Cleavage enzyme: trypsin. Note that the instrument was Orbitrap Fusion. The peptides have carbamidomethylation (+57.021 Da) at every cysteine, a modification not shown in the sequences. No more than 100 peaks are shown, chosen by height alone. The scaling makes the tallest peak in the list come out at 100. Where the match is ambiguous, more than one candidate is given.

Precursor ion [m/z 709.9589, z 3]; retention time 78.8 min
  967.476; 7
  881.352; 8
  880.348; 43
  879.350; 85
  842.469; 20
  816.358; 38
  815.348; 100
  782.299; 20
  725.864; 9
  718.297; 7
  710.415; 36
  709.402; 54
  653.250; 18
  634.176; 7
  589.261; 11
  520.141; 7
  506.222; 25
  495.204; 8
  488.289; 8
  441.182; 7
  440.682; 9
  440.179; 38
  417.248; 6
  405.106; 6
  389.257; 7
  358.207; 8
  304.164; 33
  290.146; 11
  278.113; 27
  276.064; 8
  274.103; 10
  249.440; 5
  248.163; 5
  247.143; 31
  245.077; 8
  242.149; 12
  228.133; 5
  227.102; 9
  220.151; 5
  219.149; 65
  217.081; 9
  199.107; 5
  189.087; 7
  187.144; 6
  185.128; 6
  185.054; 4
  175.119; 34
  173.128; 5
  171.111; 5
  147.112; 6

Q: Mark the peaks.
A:
* 175.119 = y1 +R
* 290.146 = y2 +D
* 506.222 = y4 +SE
* 653.250 = y5 +M(ox)
* 782.299 = y6 +E
* 879.350 = y7 +P
* 440.179 = y7++
* 247.143 = b2 +FV
* 304.164 = b3 +G
* 417.248 = b4 +L
* 488.289 = b5 +A
* 589.261 = y5-CH4SO
* 718.297 = y6-CH4SO
* 815.348 = y7-CH4SO
* 495.204 = y8-H2O++
* 219.149 = a2
* 389.257 = a4
* 171.111 = GL internal
* 185.128 = LA internal
* 189.087 = SE-CO internal
* 199.107 = PE-CO internal
* 217.081 = SE internal
* 227.102 = PE internal
* 242.149 = GLA internal
* 245.077 = DE internal
* 276.064 = CD internal
* 405.106 = CDE internal
* 220.151 = a2 isotope
* 440.682 = y7++ isotope
* 441.182 = y7++ 2nd isotope
* 816.358 = y7-CH4SO isotope
* 880.348 = y7 isotope
* 881.352 = y7 2nd isotope

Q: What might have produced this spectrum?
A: FVGLACDEDNQPEM(ox)SEDR (prob. 99%)